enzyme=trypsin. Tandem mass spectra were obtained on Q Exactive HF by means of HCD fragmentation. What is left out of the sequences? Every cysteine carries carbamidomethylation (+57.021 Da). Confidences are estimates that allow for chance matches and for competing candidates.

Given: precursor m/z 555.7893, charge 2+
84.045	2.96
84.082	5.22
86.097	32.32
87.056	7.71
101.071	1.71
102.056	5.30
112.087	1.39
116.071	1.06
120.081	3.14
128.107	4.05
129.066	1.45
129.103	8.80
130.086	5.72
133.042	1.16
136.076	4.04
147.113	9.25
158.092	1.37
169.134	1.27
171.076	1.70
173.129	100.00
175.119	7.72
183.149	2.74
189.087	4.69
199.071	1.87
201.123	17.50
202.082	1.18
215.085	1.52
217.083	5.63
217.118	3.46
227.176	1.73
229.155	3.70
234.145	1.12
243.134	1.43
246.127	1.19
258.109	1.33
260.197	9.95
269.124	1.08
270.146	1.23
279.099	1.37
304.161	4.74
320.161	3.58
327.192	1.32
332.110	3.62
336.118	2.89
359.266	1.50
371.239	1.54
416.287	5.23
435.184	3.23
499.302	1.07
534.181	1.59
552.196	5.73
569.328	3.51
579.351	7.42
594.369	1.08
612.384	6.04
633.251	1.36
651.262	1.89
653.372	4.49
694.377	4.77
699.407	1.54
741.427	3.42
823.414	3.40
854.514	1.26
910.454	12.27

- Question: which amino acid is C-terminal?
  It is lysine (K).

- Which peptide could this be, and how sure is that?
  SLSEDYGVLK
Match confidence: near certain

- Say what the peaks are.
  - 147.11: y1
- 260.20: y2
- 359.27: y3
- 416.29: y4
- 579.35: y5
- 694.38: y6
- 823.41: y7
- 910.45: y8
- 201.12: b2
- 129.10: y1-H2O
- 130.09: y1-NH3
- 270.15: b3-H2O
- 173.13: a2
- 189.09: int SE-CO
- 199.07: int SE-H2O
- 217.08: int SE
- 279.10: int DY
- 320.16: int YGV
- 332.11: int SED
- 336.12: int DYG
- 84.05: Imm-E-H2O
- 84.08: Imm-K-NH3
- 86.10: Imm-L/I
- 102.06: Imm-E
- 136.08: Imm-Y